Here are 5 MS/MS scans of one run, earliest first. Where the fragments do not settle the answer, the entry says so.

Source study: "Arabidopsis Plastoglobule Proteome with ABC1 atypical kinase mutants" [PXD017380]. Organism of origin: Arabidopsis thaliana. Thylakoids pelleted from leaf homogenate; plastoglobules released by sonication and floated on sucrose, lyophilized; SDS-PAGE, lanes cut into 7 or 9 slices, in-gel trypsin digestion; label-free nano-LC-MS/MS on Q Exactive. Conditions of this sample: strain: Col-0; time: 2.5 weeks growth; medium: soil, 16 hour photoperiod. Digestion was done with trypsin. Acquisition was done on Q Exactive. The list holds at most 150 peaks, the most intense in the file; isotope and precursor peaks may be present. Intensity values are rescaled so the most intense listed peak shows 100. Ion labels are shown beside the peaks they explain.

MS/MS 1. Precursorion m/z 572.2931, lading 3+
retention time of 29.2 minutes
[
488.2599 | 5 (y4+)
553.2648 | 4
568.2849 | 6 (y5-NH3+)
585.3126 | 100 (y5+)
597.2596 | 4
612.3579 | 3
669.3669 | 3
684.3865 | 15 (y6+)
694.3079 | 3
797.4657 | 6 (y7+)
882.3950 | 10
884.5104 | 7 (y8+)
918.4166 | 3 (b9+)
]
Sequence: EAEPTTTTSLVPANQR
Conf.: strong
Modifications: none
Molecular formula: C71H119N21O28
Cleavages seen: 5 of 15
Taxon: Arabidopsis thaliana

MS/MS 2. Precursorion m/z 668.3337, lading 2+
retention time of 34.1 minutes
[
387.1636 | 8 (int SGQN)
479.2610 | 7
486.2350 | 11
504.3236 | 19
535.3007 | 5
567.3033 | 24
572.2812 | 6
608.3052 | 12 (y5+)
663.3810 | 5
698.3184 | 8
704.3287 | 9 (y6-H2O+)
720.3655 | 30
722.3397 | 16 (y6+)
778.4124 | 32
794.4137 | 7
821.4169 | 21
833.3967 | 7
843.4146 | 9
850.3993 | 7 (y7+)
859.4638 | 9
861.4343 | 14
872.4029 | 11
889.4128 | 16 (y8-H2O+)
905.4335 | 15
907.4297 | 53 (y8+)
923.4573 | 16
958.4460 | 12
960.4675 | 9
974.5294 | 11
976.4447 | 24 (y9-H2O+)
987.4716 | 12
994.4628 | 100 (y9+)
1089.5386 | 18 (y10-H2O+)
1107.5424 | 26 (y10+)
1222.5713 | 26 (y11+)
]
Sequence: IDISGQNSW[Dioxidation]VGK
Conf.: strong
Modifications: dioxidation on W9
Molecular formula: C57H90N16O21
Cleavages seen: 7 of 11
Taxon: Arabidopsis thaliana

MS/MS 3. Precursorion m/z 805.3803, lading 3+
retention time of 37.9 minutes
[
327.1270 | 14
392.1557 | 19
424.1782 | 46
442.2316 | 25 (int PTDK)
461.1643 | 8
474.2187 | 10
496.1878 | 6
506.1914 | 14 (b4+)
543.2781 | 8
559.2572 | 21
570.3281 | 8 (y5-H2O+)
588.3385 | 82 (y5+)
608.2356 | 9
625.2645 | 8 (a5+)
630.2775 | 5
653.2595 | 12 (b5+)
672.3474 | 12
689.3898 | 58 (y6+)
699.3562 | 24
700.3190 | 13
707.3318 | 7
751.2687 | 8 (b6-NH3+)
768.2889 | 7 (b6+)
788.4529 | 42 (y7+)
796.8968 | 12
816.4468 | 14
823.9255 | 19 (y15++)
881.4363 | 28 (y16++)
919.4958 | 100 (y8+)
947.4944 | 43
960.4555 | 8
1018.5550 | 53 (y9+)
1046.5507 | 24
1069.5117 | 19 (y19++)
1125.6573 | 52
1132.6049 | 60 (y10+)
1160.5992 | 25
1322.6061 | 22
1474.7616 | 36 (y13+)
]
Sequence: FEDNFDATS[Formyl]NLNVMVTPTDKK
Conf.: moderate

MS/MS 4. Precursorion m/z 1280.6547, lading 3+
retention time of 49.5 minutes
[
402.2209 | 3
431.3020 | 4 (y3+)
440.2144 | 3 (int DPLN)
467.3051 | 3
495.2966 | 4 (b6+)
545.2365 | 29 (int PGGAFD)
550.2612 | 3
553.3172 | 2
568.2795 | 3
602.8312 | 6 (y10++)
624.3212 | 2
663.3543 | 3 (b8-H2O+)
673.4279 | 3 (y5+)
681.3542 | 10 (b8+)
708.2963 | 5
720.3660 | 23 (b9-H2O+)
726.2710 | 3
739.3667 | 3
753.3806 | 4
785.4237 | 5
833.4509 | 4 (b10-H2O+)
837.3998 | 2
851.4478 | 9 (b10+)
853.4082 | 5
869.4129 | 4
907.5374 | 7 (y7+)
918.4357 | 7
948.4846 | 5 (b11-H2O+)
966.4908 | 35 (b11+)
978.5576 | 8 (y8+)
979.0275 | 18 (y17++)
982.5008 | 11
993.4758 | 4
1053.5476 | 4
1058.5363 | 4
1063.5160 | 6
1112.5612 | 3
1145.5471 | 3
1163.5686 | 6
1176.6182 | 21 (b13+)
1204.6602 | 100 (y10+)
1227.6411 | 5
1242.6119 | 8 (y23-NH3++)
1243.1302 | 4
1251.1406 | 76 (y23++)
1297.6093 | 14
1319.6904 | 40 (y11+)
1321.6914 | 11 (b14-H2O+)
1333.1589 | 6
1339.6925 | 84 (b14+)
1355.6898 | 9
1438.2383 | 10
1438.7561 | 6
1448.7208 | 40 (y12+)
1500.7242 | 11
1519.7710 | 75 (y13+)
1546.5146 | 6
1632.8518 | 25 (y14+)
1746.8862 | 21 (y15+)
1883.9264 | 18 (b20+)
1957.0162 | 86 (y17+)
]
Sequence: IGGGPLGEGLDPLYPGGAFDPLNLAEDPEAFSELK[Carbamidomethyl]VK
Conf.: very weak

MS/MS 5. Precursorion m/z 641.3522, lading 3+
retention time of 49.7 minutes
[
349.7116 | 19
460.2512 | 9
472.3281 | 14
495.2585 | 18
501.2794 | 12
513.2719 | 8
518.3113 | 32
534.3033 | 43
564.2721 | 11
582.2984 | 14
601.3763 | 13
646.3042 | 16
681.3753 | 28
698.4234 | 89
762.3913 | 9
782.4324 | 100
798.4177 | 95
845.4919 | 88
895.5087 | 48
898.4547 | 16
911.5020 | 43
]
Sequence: no confident match